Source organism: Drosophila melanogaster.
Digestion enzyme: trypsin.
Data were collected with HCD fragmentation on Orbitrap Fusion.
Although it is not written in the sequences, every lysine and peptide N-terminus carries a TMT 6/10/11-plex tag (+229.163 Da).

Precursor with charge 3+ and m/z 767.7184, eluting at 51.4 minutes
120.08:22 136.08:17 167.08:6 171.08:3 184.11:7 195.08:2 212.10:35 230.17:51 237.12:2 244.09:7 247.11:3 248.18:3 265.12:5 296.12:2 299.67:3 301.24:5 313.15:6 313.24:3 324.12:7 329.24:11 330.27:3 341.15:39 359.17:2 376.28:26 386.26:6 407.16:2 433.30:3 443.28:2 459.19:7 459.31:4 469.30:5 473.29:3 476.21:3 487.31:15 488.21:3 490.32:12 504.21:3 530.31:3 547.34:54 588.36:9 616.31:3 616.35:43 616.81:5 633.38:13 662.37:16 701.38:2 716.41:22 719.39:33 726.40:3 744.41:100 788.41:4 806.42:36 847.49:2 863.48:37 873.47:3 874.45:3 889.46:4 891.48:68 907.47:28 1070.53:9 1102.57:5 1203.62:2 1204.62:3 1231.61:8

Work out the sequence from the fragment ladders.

From precursor m/z 767.7184 and charge 3+, the neutral mass comes to 2300.133 Da.

y ladder, read from the C-terminal end, beginning with water plus a proton (19.018):
y1 376.28: +357.26 = K(+229.16)
y2 490.32: +114.04 = N
y3 547.34: +57.02 = G
y4 662.37: +115.03 = D
y5 719.39: +57.02 = G
y6 806.42: +87.03 = S
y7 907.47: +101.05 = T
y8 1070.53: +163.06 = Y
MH+ exceeds the last y ion by 1230.61, corresponding to an unassigned stretch

b series | from N-terminus | start H+ (1.007):
b1 329.24: +328.23 = V with the terminal +229.16
b2 386.26: +57.02 = G
b3 487.31: +101.05 = T
b4 616.35: +129.04 = E
b5 744.41: +128.06 = Q
b6 891.48: +147.07 = F
b8 1102.57: +211.09 = a gap consistent with N + P
b9 1231.61: +129.04 = E

Combined: VGTEQF[211.09]EYTSGDGNK. These steps give only the mass of each gap.

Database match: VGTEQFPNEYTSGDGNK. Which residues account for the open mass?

The gap of 211.09 is PN, calculated 211.096.
Calculated mass 2300.133 Da; observed 2300.133 Da.

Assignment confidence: 99%
What each peak is: 120.08: imm F, 136.08: imm Y, 184.11: PN-CO internal, 212.10: PN internal, 230.17: tag ion, 237.12: YT-CO internal, 244.09: NE internal, 247.11: YT-H2O internal, 265.12: YT internal, 301.24: a1, 329.24: b1, 341.15: PNE internal, 359.17: FPN internal, 376.28: y1, 386.26: b2, 407.16: NEY internal, 459.31: a3, 469.30: b3-H2O, 473.29: y2-NH3, 487.31: b3, 488.21: FPNE internal, 490.32: y2, 504.21: PNEY internal, 530.31: y3-NH3, 547.34: y3, 588.36: a4, 616.35: b4, 662.37: y4, 701.38: y5-H2O, 716.41: a5, 719.39: y5, 726.40: b5-H2O, 744.41: b5, 788.41: y6-H2O, 806.42: y6, 863.48: a6, 873.47: b6-H2O, 874.45: b6-NH3, 889.46: y7-H2O, 891.48: b6, 907.47: y7, 1070.53: y8, 1102.57: b8, 1203.62: a9, 1204.62: a9 13C, 1231.61: b9